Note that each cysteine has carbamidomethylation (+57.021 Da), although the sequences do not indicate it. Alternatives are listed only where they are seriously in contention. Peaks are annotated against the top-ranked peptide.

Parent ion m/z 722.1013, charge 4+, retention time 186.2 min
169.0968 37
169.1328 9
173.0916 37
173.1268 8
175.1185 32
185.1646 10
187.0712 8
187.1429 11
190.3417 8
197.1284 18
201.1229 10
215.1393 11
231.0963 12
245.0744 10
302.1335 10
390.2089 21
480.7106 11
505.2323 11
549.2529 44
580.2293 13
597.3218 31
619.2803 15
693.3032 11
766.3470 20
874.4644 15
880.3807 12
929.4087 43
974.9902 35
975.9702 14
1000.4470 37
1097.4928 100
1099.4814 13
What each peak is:
  175.12 y1
  390.21 y3
  505.23 y4
  619.28 y5
  766.35 y6
  929.41 y7
  1000.45 y8
  1097.49 y9
  549.25 y9^2
  173.09 b2
  302.13 b3
  580.23 b5
  693.30 b6
  169.10 int. PA
  169.13 int. PV-CO
  173.13 int. VT-CO
  187.07 int. GE
  187.14 int. IT-CO
  197.13 int. PV
  201.12 int. VT
  215.14 int. IT
  231.10 int. TE
  245.07 int. ED
  597.32 int. PVTEAV
Matches: {"TAEDYLGEPVTEAVITVPAYFNDSQR": "probable, 90%"}
Mods: none
Elemental formula: C128H193N31O45
Calculated monoisotopic mass: 2884.3767 Da
Mass error: -0.2 ppm
Share of listed intensity explained: 83%
Bond coverage: 12 of 25
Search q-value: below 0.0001
Observed mass: 2884.376 Da

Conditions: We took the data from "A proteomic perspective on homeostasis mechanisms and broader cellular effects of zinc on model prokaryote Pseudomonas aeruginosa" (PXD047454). The analysed material came from Pseudomonas aeruginosa PAO1. Sample details: material: cells; medium: M9 minimal medium; time: 16 h (mid-log phase). Digestion of the proteins employed trypsin. Instrument | Q Exactive.